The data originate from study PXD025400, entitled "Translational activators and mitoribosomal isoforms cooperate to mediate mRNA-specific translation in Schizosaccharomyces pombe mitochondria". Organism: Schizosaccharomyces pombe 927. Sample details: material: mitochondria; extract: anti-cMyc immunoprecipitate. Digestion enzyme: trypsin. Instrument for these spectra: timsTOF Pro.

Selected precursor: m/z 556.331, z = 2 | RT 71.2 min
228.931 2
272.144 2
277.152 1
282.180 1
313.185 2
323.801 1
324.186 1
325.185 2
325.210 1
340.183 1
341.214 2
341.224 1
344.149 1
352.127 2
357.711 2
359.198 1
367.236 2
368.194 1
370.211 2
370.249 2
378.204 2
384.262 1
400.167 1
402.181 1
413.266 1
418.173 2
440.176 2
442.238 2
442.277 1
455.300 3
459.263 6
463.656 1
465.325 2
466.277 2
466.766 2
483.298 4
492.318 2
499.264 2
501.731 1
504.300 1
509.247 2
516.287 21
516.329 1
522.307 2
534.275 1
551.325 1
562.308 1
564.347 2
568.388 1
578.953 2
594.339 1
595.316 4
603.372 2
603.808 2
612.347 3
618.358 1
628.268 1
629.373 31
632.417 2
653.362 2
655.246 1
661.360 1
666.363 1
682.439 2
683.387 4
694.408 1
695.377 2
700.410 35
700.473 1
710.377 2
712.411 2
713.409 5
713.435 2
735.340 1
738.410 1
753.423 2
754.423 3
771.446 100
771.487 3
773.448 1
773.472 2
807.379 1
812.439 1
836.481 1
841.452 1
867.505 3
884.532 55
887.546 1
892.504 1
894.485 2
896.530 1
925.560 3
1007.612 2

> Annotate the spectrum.
459.26 y4, 516.29 y5 +G, 629.37 y6 +L, 700.41 y7 +A, 771.45 y8 +A, 884.53 y9 +I, 341.21 b3 +NII, 483.30 b5 +AA, 442.24 y4-NH3, 499.26 y5-NH3, 612.35 y6-NH3, 683.39 y7-NH3, 754.42 y8-NH3, 867.51 y9-NH3, 455.30 a5, 313.19 internal AALG

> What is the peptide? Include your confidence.
NIIAALGGINR
P(correct): 0.99